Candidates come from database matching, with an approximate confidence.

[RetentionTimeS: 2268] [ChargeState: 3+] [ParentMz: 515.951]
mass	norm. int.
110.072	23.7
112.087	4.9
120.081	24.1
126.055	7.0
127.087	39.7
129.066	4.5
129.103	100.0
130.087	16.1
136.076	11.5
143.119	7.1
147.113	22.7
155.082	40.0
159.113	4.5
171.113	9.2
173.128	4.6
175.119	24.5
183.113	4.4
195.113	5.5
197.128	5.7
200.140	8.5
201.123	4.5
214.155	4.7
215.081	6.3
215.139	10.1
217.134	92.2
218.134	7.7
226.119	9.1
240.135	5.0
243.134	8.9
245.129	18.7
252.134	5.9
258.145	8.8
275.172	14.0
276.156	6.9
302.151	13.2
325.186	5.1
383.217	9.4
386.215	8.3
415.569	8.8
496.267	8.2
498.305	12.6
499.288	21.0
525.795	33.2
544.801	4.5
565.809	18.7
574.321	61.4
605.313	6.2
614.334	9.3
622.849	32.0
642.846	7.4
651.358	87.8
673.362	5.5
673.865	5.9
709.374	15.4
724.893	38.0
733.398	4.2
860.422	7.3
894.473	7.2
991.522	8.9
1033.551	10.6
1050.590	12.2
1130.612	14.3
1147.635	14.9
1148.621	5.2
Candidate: KEQTRRPGPPSHR (fairly confident)
Modifications: none; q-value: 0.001; From protein: E3 ubiquitin-protein ligase UHRF (UHRF1, A0ABI8ARN1); Observed mass: 1544.831 Da; Residues whose order the peaks leave open: Q3-P9, S11-H12
Labelled peaks: immonium H (110.072) | immonium R-NH3 (112.087) | y1 (175.119) | b2-H2O (240.135) | internal PGP (252.134) | b2 (258.145) | internal QTR (386.215) | y4 (496.267) | b9^2+ (525.795) | b10-NH3^2+ (565.809) | b10^2+ (574.321) | y12^2+ (709.374) | b9-NH3 (1033.551) | b9 (1050.590) | b10-NH3 (1130.612) | b10 (1147.635)

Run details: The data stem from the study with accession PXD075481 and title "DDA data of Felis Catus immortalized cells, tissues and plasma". Derived from Felis catus. Resource study building a PeptideAtlas of the domestic cat proteome from immortalized feline cell lines, several tissues and serum using DDA proteomics. Tissues come from a single healthy cat, acquired as technical replicate runs; the aim is identification coverage, not comparison between groups. Conditions of this sample: material: brain tissue; health: healthy. The proteins underwent trypsin digestion. Fragmentation by HCD; spectra measured on Q Exactive HF.